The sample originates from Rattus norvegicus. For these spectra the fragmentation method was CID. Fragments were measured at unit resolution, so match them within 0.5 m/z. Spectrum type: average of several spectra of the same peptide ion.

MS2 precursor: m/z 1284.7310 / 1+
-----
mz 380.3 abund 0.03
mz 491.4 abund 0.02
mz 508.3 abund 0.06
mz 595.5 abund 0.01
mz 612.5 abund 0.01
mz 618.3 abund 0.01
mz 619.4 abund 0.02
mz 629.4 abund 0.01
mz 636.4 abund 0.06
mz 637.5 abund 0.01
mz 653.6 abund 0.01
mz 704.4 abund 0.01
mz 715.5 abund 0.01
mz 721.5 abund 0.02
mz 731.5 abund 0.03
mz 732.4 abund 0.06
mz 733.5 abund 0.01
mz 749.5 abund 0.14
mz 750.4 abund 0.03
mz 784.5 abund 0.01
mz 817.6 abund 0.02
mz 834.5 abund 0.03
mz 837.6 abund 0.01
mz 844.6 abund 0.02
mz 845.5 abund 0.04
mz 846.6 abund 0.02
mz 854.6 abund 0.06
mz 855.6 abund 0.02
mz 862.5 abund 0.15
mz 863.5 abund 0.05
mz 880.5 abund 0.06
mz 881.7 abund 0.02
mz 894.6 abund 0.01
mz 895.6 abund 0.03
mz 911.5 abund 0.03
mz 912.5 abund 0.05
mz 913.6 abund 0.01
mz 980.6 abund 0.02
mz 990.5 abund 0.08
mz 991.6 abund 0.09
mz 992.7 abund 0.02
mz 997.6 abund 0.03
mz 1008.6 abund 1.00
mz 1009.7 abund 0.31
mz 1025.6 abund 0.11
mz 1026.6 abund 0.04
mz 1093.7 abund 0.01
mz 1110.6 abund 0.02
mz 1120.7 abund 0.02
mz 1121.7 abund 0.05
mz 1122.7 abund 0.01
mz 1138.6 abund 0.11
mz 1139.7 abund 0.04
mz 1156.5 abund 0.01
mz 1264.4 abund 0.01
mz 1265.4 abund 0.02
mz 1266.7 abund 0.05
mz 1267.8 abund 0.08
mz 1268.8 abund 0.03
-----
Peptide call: YLPGPQQQIIK, 0.99
Elemental formula: C60H97N15O16; Calculated monoisotopic mass: 1283.7238 Da; Backbone bonds with an ion: 4 of 10; Order taken from the database: Y1-L2, P3-Q8
Annotated peaks:
-----
mz 380.3 abund 0.03 = ?
mz 491.4 abund 0.02 = ?
mz 508.3 abund 0.06 = ?
mz 595.5 abund 0.01 = ?
mz 612.5 abund 0.01 = ?
mz 618.3 abund 0.01 = ?
mz 619.4 abund 0.02 = ?
mz 629.4 abund 0.01 = ?
mz 636.4 abund 0.06 = ?
mz 637.5 abund 0.01 = ?
mz 653.6 abund 0.01 = ?
mz 704.4 abund 0.01 = ?
mz 715.5 abund 0.01 = ?
mz 721.5 abund 0.02 = ?
mz 731.5 abund 0.03 = ?
mz 732.4 abund 0.06 = ?
mz 733.5 abund 0.01 = ?
mz 749.5 abund 0.14 = ?
mz 750.4 abund 0.03 = ?
mz 784.5 abund 0.01 = ?
mz 817.6 abund 0.02 = ?
mz 834.5 abund 0.03 = ?
mz 837.6 abund 0.01 = ?
mz 844.6 abund 0.02 = ?
mz 845.5 abund 0.04 = ?
mz 846.6 abund 0.02 = ?
mz 854.6 abund 0.06 = ?
mz 855.6 abund 0.02 = ?
mz 862.5 abund 0.15 = ?
mz 863.5 abund 0.05 = ?
mz 880.5 abund 0.06 = ?
mz 881.7 abund 0.02 = ?
mz 894.6 abund 0.01 = ?
mz 895.6 abund 0.03 = ?
mz 911.5 abund 0.03 = ?
mz 912.5 abund 0.05 = b8
mz 913.6 abund 0.01 = b8 M+1
mz 980.6 abund 0.02 = ?
mz 990.5 abund 0.08 = ?
mz 991.6 abund 0.09 = y9-NH3
mz 992.7 abund 0.02 = y9-NH3 M+1
mz 997.6 abund 0.03 = ?
mz 1008.6 abund 1.00 = y9
mz 1009.7 abund 0.31 = y9 M+1
mz 1025.6 abund 0.11 = b9
mz 1026.6 abund 0.04 = b9 M+1
mz 1093.7 abund 0.01 = ?
mz 1110.6 abund 0.02 = ?
mz 1120.7 abund 0.02 = ?
mz 1121.7 abund 0.05 = ?
mz 1122.7 abund 0.01 = ?
mz 1138.6 abund 0.11 = b10
mz 1139.7 abund 0.04 = b10 M+1
mz 1156.5 abund 0.01 = ?
mz 1264.4 abund 0.01 = ?
mz 1265.4 abund 0.02 = ?
mz 1266.7 abund 0.05 = precursor-H2O
mz 1267.8 abund 0.08 = precursor-NH3
mz 1268.8 abund 0.03 = ?
-----